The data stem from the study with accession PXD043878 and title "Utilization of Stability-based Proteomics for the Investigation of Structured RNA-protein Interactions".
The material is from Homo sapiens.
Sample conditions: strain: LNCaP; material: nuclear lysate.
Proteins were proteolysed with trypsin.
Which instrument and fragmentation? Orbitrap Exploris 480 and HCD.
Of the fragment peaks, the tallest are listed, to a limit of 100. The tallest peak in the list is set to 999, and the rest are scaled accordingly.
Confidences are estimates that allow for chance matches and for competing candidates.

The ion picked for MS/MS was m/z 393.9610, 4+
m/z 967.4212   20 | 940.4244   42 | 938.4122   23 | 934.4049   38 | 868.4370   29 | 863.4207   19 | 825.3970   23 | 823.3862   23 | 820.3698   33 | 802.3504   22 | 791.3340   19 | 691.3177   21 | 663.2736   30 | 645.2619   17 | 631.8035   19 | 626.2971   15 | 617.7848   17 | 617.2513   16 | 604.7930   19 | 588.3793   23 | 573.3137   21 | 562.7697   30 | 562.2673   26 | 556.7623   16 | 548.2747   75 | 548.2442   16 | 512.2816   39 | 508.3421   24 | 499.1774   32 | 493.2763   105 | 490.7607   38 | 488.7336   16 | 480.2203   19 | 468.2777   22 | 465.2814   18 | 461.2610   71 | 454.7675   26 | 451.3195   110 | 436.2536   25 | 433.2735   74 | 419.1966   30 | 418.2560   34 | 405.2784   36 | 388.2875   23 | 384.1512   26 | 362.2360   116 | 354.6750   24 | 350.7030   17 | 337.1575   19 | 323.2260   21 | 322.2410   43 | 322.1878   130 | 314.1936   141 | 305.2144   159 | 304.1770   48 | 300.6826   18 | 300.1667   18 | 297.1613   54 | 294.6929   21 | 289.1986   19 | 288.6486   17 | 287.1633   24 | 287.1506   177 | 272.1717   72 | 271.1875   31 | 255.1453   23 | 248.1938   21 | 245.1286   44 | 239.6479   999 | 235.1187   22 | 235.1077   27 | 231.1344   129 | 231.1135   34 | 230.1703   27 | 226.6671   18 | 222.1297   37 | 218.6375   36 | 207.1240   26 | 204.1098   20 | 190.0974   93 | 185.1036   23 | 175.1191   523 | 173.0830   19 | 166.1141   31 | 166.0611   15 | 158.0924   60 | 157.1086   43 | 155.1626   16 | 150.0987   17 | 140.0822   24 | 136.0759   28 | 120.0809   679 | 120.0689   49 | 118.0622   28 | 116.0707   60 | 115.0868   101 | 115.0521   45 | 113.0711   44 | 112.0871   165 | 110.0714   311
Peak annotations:
ion	m/z
R-NH3 immonium	112.0871
F immonium	120.0809
y1-H2O	157.1086
y1-NH3	158.0924
y2++	166.1141
y1	175.1191
y3-NH3++	231.1344
y3++	239.6479
y4-NH3++	288.6486
y4++	297.1613
internal FR	304.1770
intact tag	305.2144
y2-NH3	314.1936
y5++	354.6750
a1	405.2784
y6++	419.1966
b1	433.2735
y3-NH3	461.2610
y7-NH3++	488.7336
b5++	490.7607
internal FRED	548.2442
b6++	548.2747
y8-NH3++	562.2673
y8-NH3++ isotope	562.7697
y5-NH3	691.3177
Candidates: {"(tmtpro)-QFREDDFRR": 0.99}
Formula: C62[13C]7H106N20[15N]2O20; Calculated mass: 1571.8129 Da; Error: +1.2 ppm; Protein: Serine hydroxymethyltransferase, mitochondrial (SHMT2, P34897); Protein positions: 435-443; Organism: Homo sapiens; Residues the ladder does not order: F2-R3